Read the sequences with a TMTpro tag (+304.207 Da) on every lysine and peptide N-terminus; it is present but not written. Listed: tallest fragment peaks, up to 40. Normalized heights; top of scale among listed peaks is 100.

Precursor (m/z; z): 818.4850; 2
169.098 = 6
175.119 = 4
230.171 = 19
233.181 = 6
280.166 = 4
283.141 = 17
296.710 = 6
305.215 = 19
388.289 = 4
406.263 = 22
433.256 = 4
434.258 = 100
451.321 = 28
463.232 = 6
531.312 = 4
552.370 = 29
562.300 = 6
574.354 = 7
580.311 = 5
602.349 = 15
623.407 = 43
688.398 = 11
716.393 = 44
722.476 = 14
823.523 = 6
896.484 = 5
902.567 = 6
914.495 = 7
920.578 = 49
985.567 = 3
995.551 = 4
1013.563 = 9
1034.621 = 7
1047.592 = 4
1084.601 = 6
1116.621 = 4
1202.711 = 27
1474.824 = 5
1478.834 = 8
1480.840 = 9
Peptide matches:
* EPANPTVATK (0.99)
Modifications: only the fixed ones; Formula: C60[13C]14H124N14[15N]4O22; Calculated mass: 1634.9489 Da; Bond coverage: 9 of 9
Explained peaks: 434.258 = b1 | 920.578 = y6 | 716.393 = b4 | 623.407 = y3 | 552.370 = y2 | 451.321 = y1 | 1202.711 = y9 | 406.263 = a1 | 305.215 = tag ion | 283.141 = internal-PAN | 602.349 = b3 | 722.476 = y4 | 688.398 = a4 | 1013.563 = b7 | 1034.621 = y7 | 914.495 = b6 | 574.354 = a3 | 902.567 = y6-H2O | 823.523 = y5 | 169.098 = internal-PA | 1084.601 = b8 | 896.484 = b6-H2O | 580.311 = internal-PANPTV | 531.312 = b2 | 995.551 = b7-H2O | 985.567 = a7

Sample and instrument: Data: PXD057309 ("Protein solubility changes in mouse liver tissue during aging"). Taxonomy: Mus musculus. Proteolysis: trypsin. For these measurements the instrument was Orbitrap Exploris 480 and fragmentation was done by HCD.